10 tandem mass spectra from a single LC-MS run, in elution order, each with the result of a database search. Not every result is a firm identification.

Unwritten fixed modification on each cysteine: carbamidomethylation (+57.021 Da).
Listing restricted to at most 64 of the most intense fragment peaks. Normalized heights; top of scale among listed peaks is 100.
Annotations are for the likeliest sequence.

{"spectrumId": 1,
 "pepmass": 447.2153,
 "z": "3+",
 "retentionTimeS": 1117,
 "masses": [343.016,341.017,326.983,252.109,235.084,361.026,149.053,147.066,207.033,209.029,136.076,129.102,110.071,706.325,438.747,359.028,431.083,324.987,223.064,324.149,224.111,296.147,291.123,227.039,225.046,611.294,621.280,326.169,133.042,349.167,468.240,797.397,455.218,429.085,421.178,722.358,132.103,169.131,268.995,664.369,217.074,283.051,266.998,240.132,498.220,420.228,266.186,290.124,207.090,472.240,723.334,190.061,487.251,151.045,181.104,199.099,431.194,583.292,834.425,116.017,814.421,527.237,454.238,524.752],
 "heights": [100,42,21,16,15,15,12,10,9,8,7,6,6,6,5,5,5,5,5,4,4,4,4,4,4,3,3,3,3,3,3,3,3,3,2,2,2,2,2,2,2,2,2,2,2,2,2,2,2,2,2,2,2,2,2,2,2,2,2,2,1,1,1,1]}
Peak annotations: H immonium at 110.07; y1 at 132.10; a2 at 224.11; b2-NH3 at 235.08; b2 at 252.11; b3 at 349.17; y8-H2O²⁺ at 487.25; b9²⁺ at 524.75; b6 at 706.33; b7 at 834.43
Candidates, best first: {"NHPVEEKVDCI": 0.90}

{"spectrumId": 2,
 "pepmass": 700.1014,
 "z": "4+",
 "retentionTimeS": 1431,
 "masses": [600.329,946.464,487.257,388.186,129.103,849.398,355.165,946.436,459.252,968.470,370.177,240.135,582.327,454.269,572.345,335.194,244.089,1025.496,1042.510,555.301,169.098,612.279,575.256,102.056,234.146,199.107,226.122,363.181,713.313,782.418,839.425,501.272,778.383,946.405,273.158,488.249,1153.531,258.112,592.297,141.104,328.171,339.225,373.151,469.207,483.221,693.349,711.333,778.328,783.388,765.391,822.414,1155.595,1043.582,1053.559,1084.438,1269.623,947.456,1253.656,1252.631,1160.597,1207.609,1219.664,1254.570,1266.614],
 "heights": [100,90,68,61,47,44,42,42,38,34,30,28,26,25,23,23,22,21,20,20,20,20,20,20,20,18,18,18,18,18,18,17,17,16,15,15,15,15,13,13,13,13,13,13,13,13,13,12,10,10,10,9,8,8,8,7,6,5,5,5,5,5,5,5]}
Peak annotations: E immonium at 102.06; y1-H2O at 129.10; y2 at 234.15; internal-PAA at 240.14; internal-EAG at 258.11; b3 at 273.16; y3 at 335.19; internal-PAAD at 355.17; b4-H2O at 370.18; b4 at 388.19; internal-PLKD at 454.27; internal-PAADQ at 483.22; b5 at 487.26; a6 at 572.35; b6-H2O at 582.33; y5 at 592.30; b6 at 600.33; y8 at 849.40; y9 at 946.44; y20-NH3²⁺ at 1042.51
Candidates, best first: {"SGKDVIPLKDQEAGEGQVPAADQETSK": 0.90}

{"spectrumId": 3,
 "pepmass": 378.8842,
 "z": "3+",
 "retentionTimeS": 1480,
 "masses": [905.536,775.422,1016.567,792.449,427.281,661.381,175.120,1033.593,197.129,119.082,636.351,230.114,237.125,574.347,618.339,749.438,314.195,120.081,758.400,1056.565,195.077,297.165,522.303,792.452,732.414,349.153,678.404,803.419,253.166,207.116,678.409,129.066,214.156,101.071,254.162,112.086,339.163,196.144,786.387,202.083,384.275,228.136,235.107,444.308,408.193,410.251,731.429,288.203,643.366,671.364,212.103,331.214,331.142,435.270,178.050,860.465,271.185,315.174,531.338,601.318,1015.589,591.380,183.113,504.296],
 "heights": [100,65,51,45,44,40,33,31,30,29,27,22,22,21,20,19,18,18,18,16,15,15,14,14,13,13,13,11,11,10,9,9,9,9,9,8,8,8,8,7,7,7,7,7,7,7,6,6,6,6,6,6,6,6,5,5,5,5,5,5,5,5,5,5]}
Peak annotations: Q immonium at 101.07; R-NH3 immonium at 112.09; F immonium at 120.08; y1 at 175.12; internal-NS at 202.08; b2-H2O at 212.10; internal-IN at 228.14; b2 at 230.11; internal-SF at 235.11; y2-NH3 at 314.20; internal-NSF-H2O at 331.14; internal-NSF at 349.15; y3-NH3 at 427.28; y3 at 444.31; internal-SFLR at 504.30; y4-NH3 at 574.35; y4 at 591.38; y5-NH3 at 661.38; y5 at 678.40; y6-NH3 at 775.42; y6 at 792.45; y7 at 905.54; y8-H2O at 1015.59; y8-NH3 at 1016.57; y8 at 1033.59
Candidates, best first: {"TQINSFLRR": 0.99}

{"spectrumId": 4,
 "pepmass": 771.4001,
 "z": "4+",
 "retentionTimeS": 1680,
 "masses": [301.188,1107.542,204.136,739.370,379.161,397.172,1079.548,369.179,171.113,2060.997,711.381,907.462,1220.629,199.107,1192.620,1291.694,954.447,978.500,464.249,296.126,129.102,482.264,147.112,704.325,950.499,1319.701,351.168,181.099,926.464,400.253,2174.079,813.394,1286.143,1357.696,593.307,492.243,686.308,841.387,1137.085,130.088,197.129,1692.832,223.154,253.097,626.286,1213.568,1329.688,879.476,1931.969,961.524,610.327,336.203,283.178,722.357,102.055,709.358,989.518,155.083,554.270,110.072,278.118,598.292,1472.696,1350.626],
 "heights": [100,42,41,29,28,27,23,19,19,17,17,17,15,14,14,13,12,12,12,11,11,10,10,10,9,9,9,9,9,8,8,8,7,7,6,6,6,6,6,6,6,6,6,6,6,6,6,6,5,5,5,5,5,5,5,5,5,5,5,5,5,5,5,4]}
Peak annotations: E immonium at 102.06; H immonium at 110.07; y1-H2O at 129.10; y1-NH3 at 130.09; y1 at 147.11; y2 at 204.14; b3-H2O at 278.12; y3-H2O at 283.18; b3 at 296.13; y3 at 301.19; a4 at 369.18; b4-H2O at 379.16; b4 at 397.17; y4 at 400.25; internal-PAAEI at 482.26; b5-H2O at 492.24; b12-H2O²⁺ at 598.29; internal-PVREQ at 610.33; internal-PVREQE at 739.37; b12 at 1213.57; b13 at 1350.63
Candidates, best first: {"[Gln->pyro-Glu]-QSPTISQGTSKDHIPVREQEPAAEIVPGK": 0.90}

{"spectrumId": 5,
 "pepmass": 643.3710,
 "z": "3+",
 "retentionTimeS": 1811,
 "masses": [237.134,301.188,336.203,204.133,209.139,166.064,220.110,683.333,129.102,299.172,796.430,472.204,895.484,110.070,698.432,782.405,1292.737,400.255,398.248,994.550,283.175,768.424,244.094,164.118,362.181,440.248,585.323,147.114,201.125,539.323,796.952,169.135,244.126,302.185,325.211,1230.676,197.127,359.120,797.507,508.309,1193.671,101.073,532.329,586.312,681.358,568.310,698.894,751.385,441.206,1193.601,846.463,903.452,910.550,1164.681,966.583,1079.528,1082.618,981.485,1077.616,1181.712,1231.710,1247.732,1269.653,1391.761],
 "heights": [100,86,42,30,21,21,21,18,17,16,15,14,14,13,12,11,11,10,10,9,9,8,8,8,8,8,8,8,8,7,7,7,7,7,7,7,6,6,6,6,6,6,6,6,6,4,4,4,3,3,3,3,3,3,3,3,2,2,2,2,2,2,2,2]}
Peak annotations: H immonium at 110.07; y1-H2O at 129.10; y1 at 147.11; internal-VP-CO at 169.14; internal-VP at 197.13; y2 at 204.13; a2 at 209.14; b2 at 237.13; internal-DQ at 244.09; y3-H2O at 283.18; internal-LGQ at 299.17; y3 at 301.19; b3 at 336.20; internal-DQD at 359.12; y4 at 400.26; internal-PVKD at 440.25; internal-DQDL at 472.20; b5 at 532.33; y6-NH3 at 568.31; internal-PVKDQD at 683.33; y7 at 698.43; y13²⁺ at 698.89; y15²⁺ at 796.95; b11 at 1230.68
Candidates, best first: {"VHVPVKDQDLVLGQVPGK": 0.90}

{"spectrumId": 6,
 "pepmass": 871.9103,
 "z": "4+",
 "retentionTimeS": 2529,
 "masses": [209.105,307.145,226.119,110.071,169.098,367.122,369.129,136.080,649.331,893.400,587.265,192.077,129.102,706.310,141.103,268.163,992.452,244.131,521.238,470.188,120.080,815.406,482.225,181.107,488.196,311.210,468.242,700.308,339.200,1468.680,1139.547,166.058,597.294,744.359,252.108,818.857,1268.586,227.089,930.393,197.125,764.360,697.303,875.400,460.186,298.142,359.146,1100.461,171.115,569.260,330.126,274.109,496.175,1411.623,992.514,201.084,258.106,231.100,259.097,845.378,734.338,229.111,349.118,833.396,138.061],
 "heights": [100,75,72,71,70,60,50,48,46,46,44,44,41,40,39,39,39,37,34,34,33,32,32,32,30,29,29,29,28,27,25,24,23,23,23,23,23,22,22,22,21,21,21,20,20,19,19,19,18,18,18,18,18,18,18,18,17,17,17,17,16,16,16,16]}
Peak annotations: H immonium at 110.07; F immonium at 120.08; y1-H2O at 129.10; a2 at 181.11; b2 at 209.11; internal-PAG at 226.12; y2 at 307.15; b3 at 369.13; b4 at 482.23; y4 at 521.24; internal-PAVAEE at 597.29; y5 at 649.33; b12-H2O²⁺ at 697.30; b12²⁺ at 706.31; y6 at 764.36; b15²⁺ at 818.86; b16²⁺ at 875.40; y7 at 893.40; y9 at 1139.55; y10 at 1268.59; b12 at 1411.62; y12 at 1468.68
Candidates, best first: {"AHCIYGLHNDETPAGLPAVAEEFVEDKDVCK": 0.90}

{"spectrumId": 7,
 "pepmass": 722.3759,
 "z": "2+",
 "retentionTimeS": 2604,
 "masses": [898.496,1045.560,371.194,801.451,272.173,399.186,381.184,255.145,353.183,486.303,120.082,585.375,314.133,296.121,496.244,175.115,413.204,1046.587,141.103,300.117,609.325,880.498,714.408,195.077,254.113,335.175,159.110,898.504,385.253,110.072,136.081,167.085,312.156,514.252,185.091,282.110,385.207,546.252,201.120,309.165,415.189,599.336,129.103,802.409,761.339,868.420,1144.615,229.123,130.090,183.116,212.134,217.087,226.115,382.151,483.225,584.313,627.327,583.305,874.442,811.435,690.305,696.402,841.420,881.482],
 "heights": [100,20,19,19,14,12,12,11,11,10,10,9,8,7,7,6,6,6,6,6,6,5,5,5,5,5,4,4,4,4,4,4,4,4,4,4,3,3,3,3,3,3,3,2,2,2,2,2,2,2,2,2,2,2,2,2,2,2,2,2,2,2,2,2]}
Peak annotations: F immonium at 120.08; y1-H2O at 129.10; internal-SP at 185.09; a4 at 371.19; b4-H2O at 381.18; b4 at 399.19; b5 at 546.25; y8 at 801.45; y9-H2O at 880.50; y9-NH3 at 881.48; y9 at 898.50; y10 at 1045.56
Candidates, best first: {"DVSPFPVNPGSTVK": 0.60, "another sequence or form": 0.40}

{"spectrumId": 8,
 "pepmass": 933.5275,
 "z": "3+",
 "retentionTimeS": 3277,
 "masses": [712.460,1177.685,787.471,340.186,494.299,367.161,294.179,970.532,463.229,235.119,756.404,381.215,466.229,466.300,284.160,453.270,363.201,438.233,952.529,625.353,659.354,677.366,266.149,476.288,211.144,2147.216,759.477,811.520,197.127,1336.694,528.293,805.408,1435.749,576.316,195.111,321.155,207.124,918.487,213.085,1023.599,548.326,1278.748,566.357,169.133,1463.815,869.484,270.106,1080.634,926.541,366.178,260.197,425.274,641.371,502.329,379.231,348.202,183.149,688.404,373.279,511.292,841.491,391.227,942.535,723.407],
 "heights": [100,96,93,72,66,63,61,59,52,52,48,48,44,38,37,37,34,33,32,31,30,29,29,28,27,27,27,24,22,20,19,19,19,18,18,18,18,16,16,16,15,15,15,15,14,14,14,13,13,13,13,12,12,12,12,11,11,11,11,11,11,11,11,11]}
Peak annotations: y2 at 260.20; y3 at 373.28; y4 at 502.33; y6 at 712.46; y7 at 811.52; y8 at 926.54; y9 at 1023.60; y10 at 1080.63; y11 at 1177.69; y12 at 1278.75; y20 at 2147.22
Candidates, best first: {"ASPPVSLPPVPHLDLTPGPDVPLEILK": 0.90}

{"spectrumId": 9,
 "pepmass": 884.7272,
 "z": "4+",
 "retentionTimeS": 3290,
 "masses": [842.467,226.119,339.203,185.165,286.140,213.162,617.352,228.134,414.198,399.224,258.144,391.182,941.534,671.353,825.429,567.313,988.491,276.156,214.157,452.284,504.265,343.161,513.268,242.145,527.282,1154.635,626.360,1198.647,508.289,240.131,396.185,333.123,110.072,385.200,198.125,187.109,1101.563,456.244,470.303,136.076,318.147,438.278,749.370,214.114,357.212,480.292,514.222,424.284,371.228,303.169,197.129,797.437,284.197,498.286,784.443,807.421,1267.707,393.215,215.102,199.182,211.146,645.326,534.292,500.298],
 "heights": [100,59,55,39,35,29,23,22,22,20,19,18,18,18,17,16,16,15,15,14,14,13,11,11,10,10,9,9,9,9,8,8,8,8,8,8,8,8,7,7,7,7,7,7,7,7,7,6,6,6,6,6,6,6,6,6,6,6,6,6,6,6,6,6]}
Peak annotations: H immonium at 110.07; Y immonium at 136.08; a2 at 185.17; internal-DV-CO at 187.11; internal-VP at 197.13; internal-PQ-CO at 198.13; internal-PI at 211.15; b2 at 213.16; internal-DV at 215.10; internal-PQ at 226.12; internal-VQ at 228.13; y2-H2O at 258.14; y2 at 276.16; b3 at 284.20; internal-VAD at 286.14; internal-PGY at 318.15; internal-M[Oxidation]GQ at 333.12; internal-PQL at 339.20; internal-DVQ at 343.16; a4 at 371.23; y3 at 391.18; b4 at 399.22; internal-ADVQ at 414.20; internal-PQLI at 452.28; internal-DVQI at 456.24; b5 at 498.29; y4 at 504.27; internal-PQLID at 567.31; y5 at 617.35; b6 at 626.36; y7-NH3 at 825.43; y7 at 842.47; y8 at 941.53; y10 at 1154.64; y11 at 1267.71
Candidates, best first: {"IVADVQIYSGLLHPGYPIM[Oxidation]GQLNVVPQLIDEK": 0.90}

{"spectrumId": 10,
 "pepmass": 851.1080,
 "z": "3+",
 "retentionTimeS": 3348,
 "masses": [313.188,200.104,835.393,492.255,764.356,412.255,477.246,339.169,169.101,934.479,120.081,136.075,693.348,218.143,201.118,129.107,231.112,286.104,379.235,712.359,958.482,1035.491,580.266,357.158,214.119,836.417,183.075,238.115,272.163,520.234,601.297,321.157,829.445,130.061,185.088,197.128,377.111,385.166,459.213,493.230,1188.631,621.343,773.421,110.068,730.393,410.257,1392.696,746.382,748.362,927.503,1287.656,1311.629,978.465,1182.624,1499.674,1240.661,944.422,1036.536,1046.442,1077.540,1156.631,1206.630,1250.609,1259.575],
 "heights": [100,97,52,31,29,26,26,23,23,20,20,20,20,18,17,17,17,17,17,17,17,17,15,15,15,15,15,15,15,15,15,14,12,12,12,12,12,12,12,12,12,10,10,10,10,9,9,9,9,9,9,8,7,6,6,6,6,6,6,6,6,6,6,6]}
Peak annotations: F immonium at 120.08; Y immonium at 136.08; b2-NH3 at 183.08; internal-VP at 197.13; b2 at 200.10; internal-TVA at 272.16; b3 at 313.19; internal-TDC at 377.11; internal-PLPA at 379.24; b4 at 412.26; y4 at 477.25; internal-TYVE at 493.23; y7 at 764.36; y8 at 835.39; y9 at 934.48; y23²⁺ at 1240.66; y12 at 1311.63; y13-H2O at 1392.70
Candidates, best first: {"AQLVPLPASTYVEFTVAATDCVAK": 0.90}

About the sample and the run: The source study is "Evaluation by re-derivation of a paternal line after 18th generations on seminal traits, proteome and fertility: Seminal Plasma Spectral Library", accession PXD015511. Source organism: Oryctolagus cuniculus. Pooled seminal plasma was resolved by 1D SDS-PAGE into 5 slices, in-gel trypsin digested, and analysed by nano-LC (C18, 30 min gradient) on a TripleTOF 5600 in data-dependent acquisition for a spectral library. Recorded for this sample: strain: paternal line R; material: seminal plasma; extract: 1D SDS-PAGE gel slices, in-gel trypsin digest. The proteins were cleaved with trypsin. Instrument | TripleTOF 5600.